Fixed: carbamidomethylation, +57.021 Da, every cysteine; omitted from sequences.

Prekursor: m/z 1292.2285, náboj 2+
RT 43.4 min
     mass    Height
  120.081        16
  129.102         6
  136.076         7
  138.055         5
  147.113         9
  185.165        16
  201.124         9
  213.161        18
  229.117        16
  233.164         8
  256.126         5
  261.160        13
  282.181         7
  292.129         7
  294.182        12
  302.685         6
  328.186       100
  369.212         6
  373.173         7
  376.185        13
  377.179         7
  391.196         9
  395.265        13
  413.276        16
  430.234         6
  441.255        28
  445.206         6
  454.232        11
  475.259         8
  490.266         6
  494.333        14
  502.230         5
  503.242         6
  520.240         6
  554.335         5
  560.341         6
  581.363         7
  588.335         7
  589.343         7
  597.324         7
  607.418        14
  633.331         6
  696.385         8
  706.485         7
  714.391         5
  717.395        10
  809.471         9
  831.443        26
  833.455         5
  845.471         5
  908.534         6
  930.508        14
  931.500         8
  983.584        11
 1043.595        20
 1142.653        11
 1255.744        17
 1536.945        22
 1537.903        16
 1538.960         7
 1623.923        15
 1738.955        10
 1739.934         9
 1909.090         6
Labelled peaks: 120.081: immonium F, 129.102: y1-H2O+, 136.076: immonium Y, 147.113: y1+, 185.165: a2+, 201.124: internal DL-CO, 213.161: b2+, 229.117: internal DL, 233.164: internal LF-CO, 261.160: internal LF, 282.181: internal PAI, 292.129: internal FSG, 294.182: y2+, 328.186: b3+, 369.212: internal SPAI, 373.173: internal SGLD, 376.185: internal DLF, 377.179: internal VNY, 391.196: internal NYI, 395.265: internal PAIL, 441.255: y3+, 490.266: internal LVNY, 494.333: internal PAILV, 554.335: y4+, 560.341: a5+, 588.335: b5+, 607.418: internal PAILVL, 714.391: b7-H2O+, 717.395: y5+, 831.443: y6+, 845.471: b8+, 930.508: y7+, 1043.595: y8+, 1142.653: y9+, 1255.744: y10+, 1536.945: y13+, 1623.923: y14+, 1738.955: y15+, 1909.090: y17+
Candidates, best first:
1) IVDLFSGLDSPAILVLVNYIFFK 0.99
Formula: C127H195N25O32; Calculated monoisotopic mass: 2582.4400 Da; Precursor mass error: +0.9 ppm; Share of listed intensity explained: 74%; Cleavages seen: 17 of 22; Protein match: Corticosteroid-binding globulin (SERPINA6, P08185); Location: 182-204; Taxon: Homo sapiens; Observed mass: 2582.442 Da; Order not shown by the fragments: I1-V2, L4-F5, G7-L8, P11-I13

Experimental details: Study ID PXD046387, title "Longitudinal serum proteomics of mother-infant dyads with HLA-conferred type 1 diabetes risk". The sample analysed here came from Homo sapiens. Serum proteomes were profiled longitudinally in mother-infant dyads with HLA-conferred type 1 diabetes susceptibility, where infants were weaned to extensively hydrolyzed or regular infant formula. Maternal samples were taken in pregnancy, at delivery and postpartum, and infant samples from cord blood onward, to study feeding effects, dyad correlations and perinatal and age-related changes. Recorded for this sample: material: serum; clinical group: HLA-conferred type 1 diabetes risk; time: time of delivery. The proteins had been digested by trypsin. Spectra were recorded on Q Exactive HF using HCD fragmentation.